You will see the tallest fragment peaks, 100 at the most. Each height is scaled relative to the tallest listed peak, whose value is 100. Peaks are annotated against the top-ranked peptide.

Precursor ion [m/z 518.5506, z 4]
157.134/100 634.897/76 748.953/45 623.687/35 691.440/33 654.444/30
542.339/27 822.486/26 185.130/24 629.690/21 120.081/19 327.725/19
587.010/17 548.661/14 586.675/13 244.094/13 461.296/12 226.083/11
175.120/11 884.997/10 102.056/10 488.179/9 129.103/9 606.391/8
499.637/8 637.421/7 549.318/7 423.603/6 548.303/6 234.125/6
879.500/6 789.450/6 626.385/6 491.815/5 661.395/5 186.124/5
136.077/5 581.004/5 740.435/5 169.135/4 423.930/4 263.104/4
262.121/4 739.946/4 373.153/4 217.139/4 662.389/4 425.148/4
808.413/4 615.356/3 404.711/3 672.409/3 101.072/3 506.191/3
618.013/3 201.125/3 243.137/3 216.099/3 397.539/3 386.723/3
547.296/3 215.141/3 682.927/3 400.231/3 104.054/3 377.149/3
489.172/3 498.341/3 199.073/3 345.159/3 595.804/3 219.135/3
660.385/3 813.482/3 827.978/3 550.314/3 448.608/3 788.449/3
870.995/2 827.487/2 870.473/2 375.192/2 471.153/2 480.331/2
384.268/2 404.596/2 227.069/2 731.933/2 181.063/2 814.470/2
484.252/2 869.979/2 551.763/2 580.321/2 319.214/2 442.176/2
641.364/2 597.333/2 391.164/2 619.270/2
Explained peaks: {"175.12": "y1 +R", "654.44": "y5", "327.73": "y5^2", "384.27": "y6^2 +I", "491.82": "y8^2 +NT", "542.34": "y9^2 +T", "606.39": "y10^2 +K", "404.60": "y10^3", "634.90": "y11^2 +G", "423.60": "y11^3", "691.44": "y12^2 +I", "461.30": "y12^3", "748.95": "y13^2 +D", "499.64": "y13^3", "822.49": "y14^2 +F", "548.66": "y14^3", "586.68": "y15^3 +N", "629.69": "y16^3 +E", "185.13": "b2 +AI", "637.42": "y5-17", "319.21": "y5-17^2", "626.39": "y11-17^2", "682.93": "y12-17^2", "739.95": "y13-18^2", "740.44": "y13-17^2", "813.48": "y14-18^2", "157.13": "a2", "186.12": "internal GK", "215.14": "internal TI", "216.10": "internal TN", "226.08": "internal EN-18", "234.13": "internal NF-28", "243.14": "internal IE", "244.09": "internal EN", "262.12": "internal NF", "263.10": "internal FD", "373.15": "internal ENF-18", "377.15": "internal NFD", "391.16": "internal ENF", "480.33": "internal PLIR", "506.19": "internal ENFD", "102.06": "imm(E)", "120.08": "imm(F)", "587.01": "y15^3 13C"}
Top hit: AIENFDIGKTNTIPLIRR
Reliability: secure
Calculated mass: 2070.1586 Da
Error: +7.1 ppm
Backbone bonds with an ion: 12 of 17
Species: Acididesulfobacillus acetoxydans
Residues whose order the peaks leave open: A1-I2, N11-T12, P14-R17

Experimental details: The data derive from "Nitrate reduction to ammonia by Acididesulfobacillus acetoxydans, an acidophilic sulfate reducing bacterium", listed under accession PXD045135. The sample analysed here came from Acididesulfobacillus acetoxydans. Conditions of this sample: strain: DSM 29876; material: cells; medium: anoxic basal medium with glycerol and yeast extract; time: mid-exponential phase; treatment: sulfate as electron acceptor (20 mM sulfate). Digestion was done with trypsin. Measured on Orbitrap Exploris 480 (HCD).